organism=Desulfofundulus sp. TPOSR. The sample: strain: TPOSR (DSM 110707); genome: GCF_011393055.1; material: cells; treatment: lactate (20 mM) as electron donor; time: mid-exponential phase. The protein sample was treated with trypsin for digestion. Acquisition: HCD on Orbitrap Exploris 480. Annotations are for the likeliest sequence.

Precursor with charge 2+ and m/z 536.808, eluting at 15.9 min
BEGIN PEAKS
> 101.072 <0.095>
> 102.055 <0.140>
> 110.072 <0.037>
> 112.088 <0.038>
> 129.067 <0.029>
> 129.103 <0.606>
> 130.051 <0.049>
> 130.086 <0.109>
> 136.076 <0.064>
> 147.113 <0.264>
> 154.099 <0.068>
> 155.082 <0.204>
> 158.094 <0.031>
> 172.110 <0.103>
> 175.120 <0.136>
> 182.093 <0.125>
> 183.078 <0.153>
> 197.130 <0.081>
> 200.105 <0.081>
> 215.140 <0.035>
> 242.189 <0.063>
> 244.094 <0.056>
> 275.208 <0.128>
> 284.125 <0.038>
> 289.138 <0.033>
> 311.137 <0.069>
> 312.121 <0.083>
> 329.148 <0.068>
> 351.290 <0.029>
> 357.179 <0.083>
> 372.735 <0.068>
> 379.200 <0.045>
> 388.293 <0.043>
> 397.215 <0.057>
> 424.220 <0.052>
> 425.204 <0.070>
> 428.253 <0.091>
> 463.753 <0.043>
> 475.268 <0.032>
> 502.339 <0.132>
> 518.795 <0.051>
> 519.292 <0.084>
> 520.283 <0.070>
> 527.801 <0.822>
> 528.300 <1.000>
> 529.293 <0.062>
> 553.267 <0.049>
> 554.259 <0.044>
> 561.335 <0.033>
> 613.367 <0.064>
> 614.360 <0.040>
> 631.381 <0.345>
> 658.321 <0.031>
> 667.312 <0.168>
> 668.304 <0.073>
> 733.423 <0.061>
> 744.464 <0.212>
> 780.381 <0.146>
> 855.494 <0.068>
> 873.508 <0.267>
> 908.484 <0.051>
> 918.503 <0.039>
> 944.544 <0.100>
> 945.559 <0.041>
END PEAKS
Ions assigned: 147.11 [y1+ +K] | 275.21 [y2+ +K] | 388.29 [y3+ +L] | 502.34 [y4+ +N] | 631.38 [y5+ +E] | 744.46 [y6+ +I] | 372.74 [y6++] | 873.51 [y7+ +E] | 944.54 [y8+ +A] | 200.11 [b2+ +QA] | 329.15 [b3+ +E] | 463.75 [b8++] | 129.10 [y1-H2O+] | 130.09 [y1-NH3+] | 613.37 [y5-H2O+] | 614.36 [y5-NH3+] | 855.49 [y7-H2O+] | 428.25 [y7-H2O++] | 182.09 [b2-H2O+] | 183.08 [b2-NH3+] | 311.14 [b3-H2O+] | 312.12 [b3-NH3+] | 424.22 [b4-H2O+] | 425.20 [b4-NH3+] | 553.27 [b5-H2O+] | 667.31 [b6-H2O+] | 908.48 [b8-H2O+] | 101.07 [a1+] | 172.11 [a2+] | 527.80 [precursor-H2O++] | 242.19 [internal-LK] | 244.09 [internal-EN] | 357.18 [internal-IEN] | 102.06 [imm E] | 528.30 [precursor-H2O++ isotope]
Sequence: QAEIENLKK - 0.99
Mods: none; Formula: C46H81N13O16; Monoisotopic mass: 1071.5924 Da; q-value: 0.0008; Precursor neutral mass: 1071.601 Da; Peptide ends: one end was not made by the enzyme; Order not fixed by the main ion series: none